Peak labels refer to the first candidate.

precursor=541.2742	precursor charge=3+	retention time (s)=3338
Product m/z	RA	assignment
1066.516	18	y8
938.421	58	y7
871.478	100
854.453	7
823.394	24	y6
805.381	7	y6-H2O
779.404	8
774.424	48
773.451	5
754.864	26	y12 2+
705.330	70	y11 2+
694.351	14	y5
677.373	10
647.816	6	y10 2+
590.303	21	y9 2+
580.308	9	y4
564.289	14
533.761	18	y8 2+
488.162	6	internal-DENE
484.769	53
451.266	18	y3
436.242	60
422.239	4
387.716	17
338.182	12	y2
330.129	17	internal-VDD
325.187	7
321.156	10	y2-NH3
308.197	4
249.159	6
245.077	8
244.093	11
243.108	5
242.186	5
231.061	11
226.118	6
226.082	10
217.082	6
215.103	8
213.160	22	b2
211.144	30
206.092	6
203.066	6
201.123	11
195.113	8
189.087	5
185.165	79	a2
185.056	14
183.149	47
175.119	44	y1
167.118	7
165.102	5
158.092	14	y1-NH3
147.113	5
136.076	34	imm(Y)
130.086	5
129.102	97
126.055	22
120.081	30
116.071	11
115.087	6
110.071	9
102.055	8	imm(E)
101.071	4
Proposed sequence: IVDDLKDENELYR, confident, 99%
Mods: none | Precursor error: +0.8 ppm | Intensity explained: 42% | Cleavages seen: 12 of 12 | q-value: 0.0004 | Order taken from the database: none
Looks chimeric with: IPPPINQFR/2 at m/z 541.31, with b2 = 211.14, b3 = 308.20, y4 = 564.29, y5 = 677.37, y6 = 774.42, y7 = 871.48

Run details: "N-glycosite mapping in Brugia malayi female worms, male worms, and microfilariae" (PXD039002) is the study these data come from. The sample material stems from Brugia malayi. Recorded for this sample: material: microfilariae; time: microfilariae; treatment: PNGase F deglycosylation in 18O water; extract: total tryptic peptides (no enrichment). The digesting enzyme was trypsin. The peptide ions were fragmented by HCD; the mass spectrometer was Q Exactive.